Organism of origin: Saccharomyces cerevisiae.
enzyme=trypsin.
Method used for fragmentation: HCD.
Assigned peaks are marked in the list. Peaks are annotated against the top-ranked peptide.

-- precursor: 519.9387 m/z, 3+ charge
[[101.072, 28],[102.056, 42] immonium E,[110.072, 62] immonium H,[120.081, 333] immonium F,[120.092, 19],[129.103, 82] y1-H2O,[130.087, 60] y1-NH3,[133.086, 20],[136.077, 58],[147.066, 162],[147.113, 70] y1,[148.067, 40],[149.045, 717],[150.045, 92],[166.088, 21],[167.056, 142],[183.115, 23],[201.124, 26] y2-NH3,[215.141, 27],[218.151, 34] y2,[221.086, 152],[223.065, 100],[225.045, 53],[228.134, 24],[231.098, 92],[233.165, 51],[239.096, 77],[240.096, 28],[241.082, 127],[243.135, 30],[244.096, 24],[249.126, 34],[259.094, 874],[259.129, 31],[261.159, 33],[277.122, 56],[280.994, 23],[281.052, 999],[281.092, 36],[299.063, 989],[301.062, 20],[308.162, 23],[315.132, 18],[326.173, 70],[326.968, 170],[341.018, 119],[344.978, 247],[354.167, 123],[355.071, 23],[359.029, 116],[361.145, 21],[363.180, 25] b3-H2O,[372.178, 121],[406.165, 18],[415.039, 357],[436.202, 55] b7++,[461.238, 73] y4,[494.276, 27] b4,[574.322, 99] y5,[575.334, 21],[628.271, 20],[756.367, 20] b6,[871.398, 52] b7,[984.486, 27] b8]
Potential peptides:
- DKHLFDDILNEAK	90%
Mods: none
Theoretical neutral mass: 1556.7835 Da
Precursor mass error: +6.9 ppm
Share of listed intensity explained: 14%
Bond coverage: 7 of 12
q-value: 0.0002
Measured neutral mass: 1556.794 Da